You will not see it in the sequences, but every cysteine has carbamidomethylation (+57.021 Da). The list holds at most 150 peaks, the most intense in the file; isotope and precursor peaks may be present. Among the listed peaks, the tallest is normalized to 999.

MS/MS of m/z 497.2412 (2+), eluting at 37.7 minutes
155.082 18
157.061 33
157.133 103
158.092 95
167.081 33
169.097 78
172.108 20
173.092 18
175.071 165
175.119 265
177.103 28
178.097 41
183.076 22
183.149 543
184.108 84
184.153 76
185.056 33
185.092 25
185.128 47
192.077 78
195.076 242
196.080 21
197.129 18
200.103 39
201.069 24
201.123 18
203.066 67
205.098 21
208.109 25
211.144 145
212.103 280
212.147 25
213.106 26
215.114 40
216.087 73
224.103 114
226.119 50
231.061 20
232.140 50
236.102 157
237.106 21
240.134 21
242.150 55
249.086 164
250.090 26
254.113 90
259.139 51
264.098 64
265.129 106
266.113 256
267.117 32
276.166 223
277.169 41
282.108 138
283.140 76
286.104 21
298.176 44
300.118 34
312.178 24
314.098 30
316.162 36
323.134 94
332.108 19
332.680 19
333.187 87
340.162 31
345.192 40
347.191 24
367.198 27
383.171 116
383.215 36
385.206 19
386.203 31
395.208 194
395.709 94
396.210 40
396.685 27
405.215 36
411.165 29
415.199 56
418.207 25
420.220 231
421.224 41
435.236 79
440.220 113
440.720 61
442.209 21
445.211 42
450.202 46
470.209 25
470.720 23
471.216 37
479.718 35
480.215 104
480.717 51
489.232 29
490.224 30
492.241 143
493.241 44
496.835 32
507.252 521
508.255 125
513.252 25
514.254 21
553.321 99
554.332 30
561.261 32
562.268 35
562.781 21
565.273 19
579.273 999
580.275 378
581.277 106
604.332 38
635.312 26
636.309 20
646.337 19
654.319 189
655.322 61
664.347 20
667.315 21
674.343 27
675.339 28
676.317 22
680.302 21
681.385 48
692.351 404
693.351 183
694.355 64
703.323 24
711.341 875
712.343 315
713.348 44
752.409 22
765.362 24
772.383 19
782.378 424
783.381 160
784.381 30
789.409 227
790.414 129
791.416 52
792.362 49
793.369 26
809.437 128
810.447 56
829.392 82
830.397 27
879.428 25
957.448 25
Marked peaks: 175.119 -> y1, 232.140 -> y2, 333.187 -> y3, 420.220 -> y4, 507.252 -> y5, 654.319 -> y6, 711.341 -> y7, 782.378 -> y8, 879.428 -> y9, 440.220 -> y9++, 212.103 -> b2, 283.140 -> b3, 340.162 -> b4, 158.092 -> y1-NH3, 215.114 -> y2-NH3, 316.162 -> y3-NH3, 490.224 -> y5-NH3, 195.076 -> b2-NH3, 265.129 -> b3-H2O, 266.113 -> b3-NH3, 323.134 -> b4-NH3, 184.108 -> a2, 226.119 -> int PAG, 196.080 -> b2-NH3 isotope, 213.106 -> b2 isotope, 267.117 -> b3-NH3 isotope, 421.224 -> y4 isotope, 440.720 -> y9++ isotope, 508.255 -> y5 isotope, 655.322 -> y6 isotope, 712.343 -> y7 isotope, 713.348 -> y7 2nd isotope, 783.381 -> y8 isotope, 784.381 -> y8 2nd isotope
Best hit: NPAGFSSTGR
Estimated probability: 99%
PTMs: none
Elemental formula: C41H64N14O15
Bond coverage: 9 of 9
Species: Ruegeria pomeroyi
Residues the ladder does not order: none
Probably co-isolated: DSPISSETR [z=2] - 203.066 -> b2, 276.166 -> y2, 300.118 -> b3, 492.241 -> y4, 579.273 -> y5, 789.409 -> y7

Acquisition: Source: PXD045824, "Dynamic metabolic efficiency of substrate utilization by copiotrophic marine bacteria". The study's record names Alteromonas macleodii and Ruegeria pomeroyi DSS-3. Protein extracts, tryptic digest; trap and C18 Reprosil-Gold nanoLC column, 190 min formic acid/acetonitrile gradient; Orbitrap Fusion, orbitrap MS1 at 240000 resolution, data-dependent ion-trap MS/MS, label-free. Sample details: strain: DSS-3; material: cells; medium: glucose + acetate. Proteins were proteolysed with trypsin. Data acquired on Orbitrap Fusion.